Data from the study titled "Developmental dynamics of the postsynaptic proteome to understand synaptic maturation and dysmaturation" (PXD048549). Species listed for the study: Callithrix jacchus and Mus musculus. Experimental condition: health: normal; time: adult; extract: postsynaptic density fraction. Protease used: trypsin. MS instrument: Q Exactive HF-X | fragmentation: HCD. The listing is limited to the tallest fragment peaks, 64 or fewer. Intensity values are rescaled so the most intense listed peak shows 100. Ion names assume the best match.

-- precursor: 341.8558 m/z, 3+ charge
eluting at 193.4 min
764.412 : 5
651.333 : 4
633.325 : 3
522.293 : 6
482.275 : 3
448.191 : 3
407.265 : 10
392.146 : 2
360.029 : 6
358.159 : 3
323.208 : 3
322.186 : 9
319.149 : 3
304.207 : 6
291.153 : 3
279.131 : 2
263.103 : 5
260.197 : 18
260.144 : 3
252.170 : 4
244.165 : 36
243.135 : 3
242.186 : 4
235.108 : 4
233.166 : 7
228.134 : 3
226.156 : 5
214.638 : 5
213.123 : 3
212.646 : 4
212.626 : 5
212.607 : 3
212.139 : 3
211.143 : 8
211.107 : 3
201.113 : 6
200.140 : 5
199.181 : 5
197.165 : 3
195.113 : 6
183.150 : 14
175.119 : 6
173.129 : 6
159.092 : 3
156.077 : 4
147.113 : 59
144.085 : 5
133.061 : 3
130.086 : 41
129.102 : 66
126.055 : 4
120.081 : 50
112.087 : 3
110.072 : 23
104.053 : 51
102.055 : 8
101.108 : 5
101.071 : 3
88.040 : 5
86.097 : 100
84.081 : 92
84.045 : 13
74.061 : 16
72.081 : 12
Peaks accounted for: 147.113 [y1 +K], 74.061 [y1^2], 260.197 [y2 +I], 407.265 [y3 +F], 522.293 [y4 +D], 651.333 [y5 +E], 764.412 [y6 +L], 260.144 [b2 +MK], 129.102 [y1-H2O], 130.086 [y1-NH3], 242.186 [y2-H2O], 633.325 [y5-H2O], 235.108 [int DF-CO], 243.135 [int LE], 263.103 [int DF], 358.159 [int LED], 392.146 [int EDF], 84.045 [immonium E-H2O], 84.081 [immonium K-NH3], 86.097 [immonium L/I], 88.040 [immonium D], 101.108 [immonium K], 102.055 [immonium E], 104.053 [immonium M], 120.081 [immonium F]
Candidate: MKLEDFIK 0.99
Chemical formula: C47H78N10O13S | Calculated monoisotopic mass: 1022.5471 Da | Mass error: -1.4 ppm | Protein match: IQ motif and Sec7 domain ArfGEF 1 (IQSEC1, A0A5F4VVZ0)